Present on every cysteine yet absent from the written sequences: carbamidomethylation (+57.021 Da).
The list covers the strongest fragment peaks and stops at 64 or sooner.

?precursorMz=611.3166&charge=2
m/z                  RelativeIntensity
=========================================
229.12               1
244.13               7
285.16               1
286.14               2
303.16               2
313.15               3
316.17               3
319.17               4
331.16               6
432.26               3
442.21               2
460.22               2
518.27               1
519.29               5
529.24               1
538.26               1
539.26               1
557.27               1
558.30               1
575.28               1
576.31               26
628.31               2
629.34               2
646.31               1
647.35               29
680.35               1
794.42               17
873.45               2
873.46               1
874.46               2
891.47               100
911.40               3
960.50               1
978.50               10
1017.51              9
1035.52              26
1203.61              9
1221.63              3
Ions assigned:
244.13: b3
303.16: a4
313.15: b4-18
316.17: internal PFA
319.17: y3
331.16: b4
432.26: y4
460.22: internal PFAGS
518.27: y11(2+)
519.29: y5
557.27: b6-18
558.30: y6-18
575.28: b6
576.31: y6
628.31: b7-18
629.34: y7-18
647.35: y7
794.42: y8
873.46: y9-18
891.47: y9
960.50: y10-18
978.50: y10
1017.51: y11-18
1035.52: y11
1221.63: precursor
Sequences that fit:
* SVGSPFAGSISGR (confidence 99%)
Modifications: none | Formula: C52H84N16O18 | Monoisotopic mass: 1220.6149 Da | Error: +3.0 ppm | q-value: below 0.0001 | Taxon: Caulobacter vibrioides | Neutral mass: 1220.619 Da | Order taken from the database: S1-V2, S11-R13

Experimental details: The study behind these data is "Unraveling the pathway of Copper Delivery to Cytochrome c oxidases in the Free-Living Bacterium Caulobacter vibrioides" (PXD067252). The sample was obtained from Caulobacter vibrioides NA1000. Conditions of this sample: strain: NA1000; material: whole cells. Enzymatic digestion was performed using trypsin. Instrument: timsTOF Pro.